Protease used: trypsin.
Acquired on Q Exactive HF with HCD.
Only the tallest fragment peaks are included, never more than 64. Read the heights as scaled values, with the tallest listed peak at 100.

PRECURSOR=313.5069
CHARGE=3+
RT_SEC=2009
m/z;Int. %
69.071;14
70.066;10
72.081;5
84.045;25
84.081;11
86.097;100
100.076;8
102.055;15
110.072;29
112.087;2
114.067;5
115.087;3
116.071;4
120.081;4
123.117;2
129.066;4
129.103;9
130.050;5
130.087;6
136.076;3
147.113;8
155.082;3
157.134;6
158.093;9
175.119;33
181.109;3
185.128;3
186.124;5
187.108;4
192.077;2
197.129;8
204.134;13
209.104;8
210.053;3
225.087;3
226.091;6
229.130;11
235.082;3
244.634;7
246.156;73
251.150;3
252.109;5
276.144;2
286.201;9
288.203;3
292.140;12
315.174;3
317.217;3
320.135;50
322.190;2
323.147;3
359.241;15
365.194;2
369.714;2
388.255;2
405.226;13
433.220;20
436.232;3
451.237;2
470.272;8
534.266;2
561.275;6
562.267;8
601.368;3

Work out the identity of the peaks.
175.119 -> y1+ | 246.156 -> y2+ | 359.241 -> y3+ | 601.368 -> y5+ | 369.714 -> y6++ | 158.093 -> y1-NH3+ | 229.130 -> y2-NH3+ | 470.272 -> y4-H2O+ | 320.135 -> b3-H2O+ | 433.220 -> b4-H2O+ | 562.267 -> b5-H2O+ | 102.055 -> a1+ | 157.134 -> internal-IA-CO | 181.109 -> internal-AH-CO | 185.128 -> internal-IA | 209.104 -> internal-AH | 251.150 -> internal-HL | 322.190 -> internal-AHL | 84.045 -> imm E-H2O | 86.097 -> imm L/I | 110.072 -> imm H | 112.087 -> imm R-NH3

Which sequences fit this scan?
EAHLEIAR
Confidence: 99%
Likely also present: INHAIAIGK [z=3] - 147.113 -> y1+ | 204.134 -> y2+ | 317.217 -> y3+ | 365.194 -> b3+ | 388.255 -> y4+ | 436.232 -> b4+